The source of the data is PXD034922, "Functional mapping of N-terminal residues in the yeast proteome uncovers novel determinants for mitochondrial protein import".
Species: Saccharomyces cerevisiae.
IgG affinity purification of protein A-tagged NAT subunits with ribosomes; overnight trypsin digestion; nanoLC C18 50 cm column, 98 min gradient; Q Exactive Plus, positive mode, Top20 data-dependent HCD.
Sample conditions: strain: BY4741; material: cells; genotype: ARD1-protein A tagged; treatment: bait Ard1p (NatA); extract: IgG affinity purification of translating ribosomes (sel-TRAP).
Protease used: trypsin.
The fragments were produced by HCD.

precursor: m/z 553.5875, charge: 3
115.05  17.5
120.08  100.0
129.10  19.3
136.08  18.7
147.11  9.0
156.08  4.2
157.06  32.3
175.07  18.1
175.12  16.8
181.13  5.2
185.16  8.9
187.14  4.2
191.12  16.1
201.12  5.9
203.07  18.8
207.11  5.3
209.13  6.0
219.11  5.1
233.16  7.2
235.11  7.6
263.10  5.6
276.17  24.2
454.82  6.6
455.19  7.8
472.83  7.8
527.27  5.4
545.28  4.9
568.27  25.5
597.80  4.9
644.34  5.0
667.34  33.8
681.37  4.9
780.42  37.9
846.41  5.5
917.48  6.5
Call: SDFDYNHLVYETR
Match probability: 0.99
Close rivals: none found
Mods: none | Elemental formula: C74H103N19O25 | Calculated mass: 1657.7372 Da | Intensity explained: 62% | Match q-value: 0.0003 | Protein match: Elongator complex protein 1 (IKI3, Q06706) | Precursor neutral mass: 1657.741 Da | Order not fixed by the main ion series: S1-D2, F3-D4, Y5-N6, Y10-E11
Fragment matches: 120.08 [imm(F)]; 780.42 [y6]; 667.34 [y5]; 568.27 [y4]; 276.17 [y2]; 203.07 [b2]; 136.08 [imm(Y)]; 175.07 [a2]; 175.12 [y1]; 235.11 [internal-DF-CO]; 917.48 [y7]; 263.10 [internal-DF]; 597.80 [y9++]